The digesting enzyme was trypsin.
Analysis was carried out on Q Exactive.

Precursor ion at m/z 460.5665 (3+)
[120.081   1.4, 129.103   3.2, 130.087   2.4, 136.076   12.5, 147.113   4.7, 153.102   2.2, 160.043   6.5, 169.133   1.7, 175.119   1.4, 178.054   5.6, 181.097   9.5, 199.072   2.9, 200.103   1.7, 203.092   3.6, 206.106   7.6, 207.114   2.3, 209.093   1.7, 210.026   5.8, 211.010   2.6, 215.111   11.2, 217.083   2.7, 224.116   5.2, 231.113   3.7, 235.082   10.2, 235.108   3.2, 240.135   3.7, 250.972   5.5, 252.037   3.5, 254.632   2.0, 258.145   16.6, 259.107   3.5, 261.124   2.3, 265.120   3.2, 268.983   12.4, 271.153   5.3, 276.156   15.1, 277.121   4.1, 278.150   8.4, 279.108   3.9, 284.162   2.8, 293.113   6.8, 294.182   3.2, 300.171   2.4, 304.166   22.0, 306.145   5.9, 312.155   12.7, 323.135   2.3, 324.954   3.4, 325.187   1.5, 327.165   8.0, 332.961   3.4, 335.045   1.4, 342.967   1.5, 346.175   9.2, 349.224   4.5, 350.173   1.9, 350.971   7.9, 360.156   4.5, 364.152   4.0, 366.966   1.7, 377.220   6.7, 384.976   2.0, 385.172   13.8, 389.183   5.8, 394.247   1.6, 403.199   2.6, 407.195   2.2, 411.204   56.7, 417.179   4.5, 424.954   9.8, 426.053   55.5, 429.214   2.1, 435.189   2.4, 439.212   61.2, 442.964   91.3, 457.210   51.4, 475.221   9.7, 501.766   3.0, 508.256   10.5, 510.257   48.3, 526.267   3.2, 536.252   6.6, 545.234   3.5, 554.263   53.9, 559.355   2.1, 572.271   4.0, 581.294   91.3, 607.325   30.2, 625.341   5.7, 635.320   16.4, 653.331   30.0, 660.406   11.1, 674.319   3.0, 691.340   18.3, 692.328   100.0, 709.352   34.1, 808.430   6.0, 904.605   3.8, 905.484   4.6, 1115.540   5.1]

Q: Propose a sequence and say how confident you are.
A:
* EFTPPVQAAYQ(deam)K (99%)

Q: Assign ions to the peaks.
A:
y1 147.11
y2 276.16
y3 439.21
y4 510.26
y5 581.29
y6 709.35
y7 808.43
y8 905.48
y9^2 501.77
b2 277.12
b4 475.22
b5 572.27
y1-H2O 129.10
y1-NH3 130.09
y2-H2O 258.15
y6-NH3 692.33
b2-H2O 259.11
b3-H2O 360.16
b4-H2O 457.21
b5-H2O 554.26
b6-H2O 653.33
a3 350.17
int(QA) 200.10
int(AY-CO) 207.11
int(AY) 235.11
int(YQ(deam)-CO) 265.12
int(YQ(deam)) 293.11
int(PPV) 294.18
int(AAY) 306.15
int(PVQ) 325.19
int(FTP) 346.18
int(AYQ(deam)) 364.15
int(AAYQ(deam)) 435.19
imm(F) 120.08
imm(Y) 136.08

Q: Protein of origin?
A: Hemoglobin subunit beta (HBB, P68871), residues 122 to 133.

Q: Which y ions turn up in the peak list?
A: y1, y2, y3, y4, y5, y6, y7, y8 and y9.

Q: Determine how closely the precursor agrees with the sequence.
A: Calculated m/z 460.5662 implies an error of +0.6 ppm.